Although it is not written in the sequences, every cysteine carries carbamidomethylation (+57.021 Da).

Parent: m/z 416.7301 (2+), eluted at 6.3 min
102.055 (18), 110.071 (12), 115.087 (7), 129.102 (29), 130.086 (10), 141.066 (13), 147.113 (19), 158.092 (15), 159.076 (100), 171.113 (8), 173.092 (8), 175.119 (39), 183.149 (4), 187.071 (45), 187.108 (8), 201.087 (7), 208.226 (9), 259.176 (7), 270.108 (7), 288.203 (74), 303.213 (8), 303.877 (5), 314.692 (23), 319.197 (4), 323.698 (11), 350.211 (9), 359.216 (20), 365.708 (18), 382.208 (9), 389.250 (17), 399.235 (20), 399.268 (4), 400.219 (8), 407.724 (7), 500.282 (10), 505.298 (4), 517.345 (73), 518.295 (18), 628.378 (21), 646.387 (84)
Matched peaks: a1 102.055 | y1-H2O 129.102 | y1-NH3 130.086 | y1 147.113 | a2 159.076 | b2 187.071 | y4++ 259.176 | y5-H2O++ 314.692 | y5++ 323.698 | y3 389.250 | p-H2O++ 407.724 | int(EKNK) 500.282 | y4 517.345 | y5-H2O 628.378 | y5 646.387
Sequence: EGEKNKK (fair) / GEEKNKK (speculative)
The order of two neighbouring residues is in doubt.
Neutral mass: 831.446 Da

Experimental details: Sample origin: Homo sapiens. The protease used was trypsin. Fragmentation: HCD; instrument: Q Exactive.